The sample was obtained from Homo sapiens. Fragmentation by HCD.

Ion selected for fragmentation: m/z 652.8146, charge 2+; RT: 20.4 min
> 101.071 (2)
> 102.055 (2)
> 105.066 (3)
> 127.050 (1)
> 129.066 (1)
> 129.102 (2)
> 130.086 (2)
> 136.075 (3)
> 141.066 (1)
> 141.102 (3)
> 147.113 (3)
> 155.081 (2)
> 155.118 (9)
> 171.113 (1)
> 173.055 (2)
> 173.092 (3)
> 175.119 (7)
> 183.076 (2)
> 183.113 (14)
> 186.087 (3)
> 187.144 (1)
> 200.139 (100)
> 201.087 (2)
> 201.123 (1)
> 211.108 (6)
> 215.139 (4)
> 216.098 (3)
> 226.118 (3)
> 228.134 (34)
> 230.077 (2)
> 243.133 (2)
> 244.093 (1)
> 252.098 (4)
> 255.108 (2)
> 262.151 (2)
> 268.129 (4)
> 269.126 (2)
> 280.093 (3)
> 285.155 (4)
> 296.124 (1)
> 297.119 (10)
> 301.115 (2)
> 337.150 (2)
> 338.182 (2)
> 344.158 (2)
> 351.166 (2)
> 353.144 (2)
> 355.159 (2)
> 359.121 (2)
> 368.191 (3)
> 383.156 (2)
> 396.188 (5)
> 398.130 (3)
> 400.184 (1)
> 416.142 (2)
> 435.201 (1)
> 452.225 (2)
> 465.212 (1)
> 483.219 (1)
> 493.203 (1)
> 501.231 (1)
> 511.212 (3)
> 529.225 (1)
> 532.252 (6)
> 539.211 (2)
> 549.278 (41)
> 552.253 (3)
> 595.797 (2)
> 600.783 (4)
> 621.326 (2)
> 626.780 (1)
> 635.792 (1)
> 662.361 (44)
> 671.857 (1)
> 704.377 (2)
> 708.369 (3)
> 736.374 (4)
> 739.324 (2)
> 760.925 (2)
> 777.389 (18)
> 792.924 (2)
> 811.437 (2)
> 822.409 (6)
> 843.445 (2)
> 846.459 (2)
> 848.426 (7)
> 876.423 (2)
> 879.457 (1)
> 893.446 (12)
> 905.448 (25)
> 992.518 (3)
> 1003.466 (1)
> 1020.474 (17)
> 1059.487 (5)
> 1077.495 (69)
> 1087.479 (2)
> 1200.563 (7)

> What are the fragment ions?
175.119 y1
338.182 y2
452.225 y3
549.278 y4
662.361 y5
777.389 y6
848.426 y7
905.448 y8
1020.474 y9
1077.495 y10
595.797 y11++
228.134 b2
285.155 b3
400.184 b4
435.201 y3-NH3
532.252 y4-NH3
1059.487 y10-H2O
211.108 b2-NH3
268.129 b3-NH3
383.156 b4-NH3
511.212 b6-NH3
739.324 b8-NH3
200.139 a2
101.071 internal GA-CO
129.066 internal GA
171.113 internal LG
173.055 internal GN(deam)
230.077 internal GN(deam)G
244.093 internal N(deam)GA
301.115 internal GN(deam)GA
359.121 internal N(deam)GAD
136.075 immonium Y

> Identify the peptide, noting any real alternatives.
NLGN(deam)GADLPNYR, probability 99%

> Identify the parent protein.
Nuclear migration protein nudC (NUDC, Q9Y266), residues 162 to 173.

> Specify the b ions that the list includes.
b2, b3 and b4.

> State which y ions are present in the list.
y1, y2, y3, y4, y5, y6, y7, y8, y9, y10 and y11.

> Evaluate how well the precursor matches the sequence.
Taking 652.8151 as the calculated m/z, the error equals -0.8 ppm.